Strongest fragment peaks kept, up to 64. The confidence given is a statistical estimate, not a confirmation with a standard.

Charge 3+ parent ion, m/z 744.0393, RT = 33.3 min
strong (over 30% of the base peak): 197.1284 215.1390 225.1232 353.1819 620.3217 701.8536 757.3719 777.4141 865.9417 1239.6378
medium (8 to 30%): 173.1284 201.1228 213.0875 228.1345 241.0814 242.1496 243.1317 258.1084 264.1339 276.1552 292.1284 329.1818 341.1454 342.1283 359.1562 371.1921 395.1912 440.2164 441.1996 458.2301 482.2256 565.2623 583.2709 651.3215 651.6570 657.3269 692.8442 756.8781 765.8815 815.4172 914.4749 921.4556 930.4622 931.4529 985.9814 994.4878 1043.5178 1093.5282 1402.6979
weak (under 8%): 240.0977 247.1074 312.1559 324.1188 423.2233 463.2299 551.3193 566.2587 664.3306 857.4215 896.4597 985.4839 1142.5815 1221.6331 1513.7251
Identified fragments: 1239.6378 [y(10)], 620.3217 [y(10)²⁺], 215.1390 [a(2)], 757.3719 [y(12)-NH3²⁺], 701.8536 [y(11)²⁺], 777.4141 [y(6)], 353.1819 [b(3)-H2O], 197.1284 [PV internal], 225.1232 [b(2)-H2O], 865.9417 [y(14)²⁺], 258.1084 [QE internal], 930.4622 [y(15)²⁺], 1402.6979 [y(11)], 815.4172 [y(13)²⁺], 914.4749 [y(7)], 228.1345 [VQ internal], 756.8781 [y(12)-H2O²⁺], 329.1818 [TVQ internal], 765.8815 [y(12)²⁺], 921.4556 [y(15)-H2O²⁺], 985.9814 [y(16)-NH3²⁺], 1043.5178 [y(8)], 264.1339 [QY-CO internal], 242.1496 [LQ internal], 371.1921 [b(3)], 173.1284 [TV-CO internal], 583.2709 [b(5)-H2O], 482.2256 [b(4)-H2O], 341.1454 [QET-H2O internal], 243.1317 [b(2)], 201.1228 [TV internal], 276.1552 [y(2)], 994.4878 [y(16)²⁺], 292.1284 [QY internal], 692.8442 [y(11)-H2O²⁺], 359.1562 [QET internal], 1221.6331 [y(10)-H2O], 985.4839 [y(16)-H2O²⁺], 423.2233 [y(3)], 1513.7251 [y(12)-NH3], 1142.5815 [y(9)], 551.3193 [y(4)], 896.4597 [y(7)-H2O], 240.0977 [QE-H2O internal], 463.2299 [PVEH internal], 857.4215 [y(14)-NH3²⁺]
Possible sequences:
1. ELQETVQYPVEHPEKFEK | 0.99
Formula: C101H152N24O33
Calculated monoisotopic mass: 2229.0954 Da
Error: +0.3 ppm
Intensity explained: 84%
Backbone bonds with an ion: 14 of 17
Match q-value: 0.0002

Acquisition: Digestion enzyme: trypsin. Instrument | Q Exactive HF.